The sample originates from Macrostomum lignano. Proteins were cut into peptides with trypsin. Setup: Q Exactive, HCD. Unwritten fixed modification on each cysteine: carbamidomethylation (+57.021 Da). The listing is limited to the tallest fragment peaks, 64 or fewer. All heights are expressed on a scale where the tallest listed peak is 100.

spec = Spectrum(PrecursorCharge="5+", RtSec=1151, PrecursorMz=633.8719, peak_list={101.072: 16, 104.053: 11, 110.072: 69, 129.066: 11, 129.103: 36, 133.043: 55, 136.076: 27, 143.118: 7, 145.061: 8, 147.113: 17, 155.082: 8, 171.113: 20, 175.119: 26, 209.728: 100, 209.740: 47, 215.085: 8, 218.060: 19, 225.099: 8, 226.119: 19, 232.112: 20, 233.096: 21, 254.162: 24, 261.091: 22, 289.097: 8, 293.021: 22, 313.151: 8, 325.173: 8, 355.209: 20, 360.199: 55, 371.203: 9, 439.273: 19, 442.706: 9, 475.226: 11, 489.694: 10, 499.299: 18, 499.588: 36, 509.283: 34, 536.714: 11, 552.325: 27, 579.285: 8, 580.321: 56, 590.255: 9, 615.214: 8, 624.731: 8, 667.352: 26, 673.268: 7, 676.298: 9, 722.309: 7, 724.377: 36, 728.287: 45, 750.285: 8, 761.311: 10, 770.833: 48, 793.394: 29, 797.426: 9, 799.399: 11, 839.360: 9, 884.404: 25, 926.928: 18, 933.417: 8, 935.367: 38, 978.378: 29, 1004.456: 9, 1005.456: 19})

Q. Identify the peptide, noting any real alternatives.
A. RPTPGASGCVACNCHPVGSQHGQCDDQGR (near certain)

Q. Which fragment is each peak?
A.
- 101.072: Q immonium
- 110.072: H immonium
- 129.066: int GA
- 133.043: C(cam) immonium
- 143.118: int VA-CO
- 145.061: int SG
- 155.082: int PG
- 171.113: int VA
- 175.119: y1+
- 218.060: int GC
- 226.119: int PGA
- 254.162: b2+
- 289.097: int QC
- 313.151: int PGAS
- 325.173: b7-H2O++
- 355.209: b3+
- 360.199: y3+
- 442.706: b9++
- 475.226: y4+
- 509.283: b5+
- 536.714: y9++
- 552.325: a6+
- 580.321: b6+
- 590.255: y5+
- 667.352: b7+
- 722.309: y13++
- 724.377: b8+
- 728.287: y19+++
- 750.285: y6+
- 761.311: y20+++
- 770.833: y14++
- 839.360: y15++
- 884.404: b9+
- 935.367: y8+

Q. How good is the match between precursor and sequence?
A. Expected m/z 633.8701; deviation +2.8 ppm.

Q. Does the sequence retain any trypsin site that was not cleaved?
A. There are none.